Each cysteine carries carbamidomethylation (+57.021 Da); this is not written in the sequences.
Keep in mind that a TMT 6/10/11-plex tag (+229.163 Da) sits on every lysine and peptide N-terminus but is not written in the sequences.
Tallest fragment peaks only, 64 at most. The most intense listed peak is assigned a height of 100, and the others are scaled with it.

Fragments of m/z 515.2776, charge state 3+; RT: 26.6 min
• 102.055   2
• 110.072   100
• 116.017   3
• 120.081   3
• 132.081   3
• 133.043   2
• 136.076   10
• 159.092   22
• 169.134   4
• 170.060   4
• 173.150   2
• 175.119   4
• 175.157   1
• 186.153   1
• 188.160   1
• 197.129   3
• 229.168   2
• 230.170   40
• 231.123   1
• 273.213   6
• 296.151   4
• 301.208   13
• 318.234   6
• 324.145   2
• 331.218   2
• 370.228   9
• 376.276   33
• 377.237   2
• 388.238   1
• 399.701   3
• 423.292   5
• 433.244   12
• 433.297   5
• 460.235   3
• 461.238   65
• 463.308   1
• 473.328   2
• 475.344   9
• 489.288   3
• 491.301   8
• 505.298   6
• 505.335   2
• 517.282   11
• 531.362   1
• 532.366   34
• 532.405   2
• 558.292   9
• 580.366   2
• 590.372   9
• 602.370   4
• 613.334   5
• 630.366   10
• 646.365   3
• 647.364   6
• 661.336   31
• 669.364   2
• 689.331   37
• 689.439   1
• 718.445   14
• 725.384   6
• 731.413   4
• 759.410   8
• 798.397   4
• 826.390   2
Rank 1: ACPMHWGVK
P(correct): 0.99
Chemical formula: C64[13C]8H112N16[15N]2O15S2
Error: -6.2 ppm
Cleavages seen: 8 of 8
Organism: Danio rerio
Peak assignments: immonium H = 110.072, immonium C(cam) = 133.043, immonium W = 159.092, cleaved tag = 230.170, a1 = 273.213, int. HW-CO = 296.151, b1 = 301.208, int. HW = 324.145, y1 = 376.276, a2 = 433.244, b2 = 461.238, y2 = 475.344, y3 = 532.366, b3 = 558.292, a4 = 661.336, b4 = 689.331, y4 = 718.445, a5 = 798.397, b5 = 826.390

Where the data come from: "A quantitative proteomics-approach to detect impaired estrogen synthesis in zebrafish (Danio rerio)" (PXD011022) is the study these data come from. Sampled organism(s): Danio rerio. Digestion protease: trypsin. Instrument of acquisition: Q Exactive.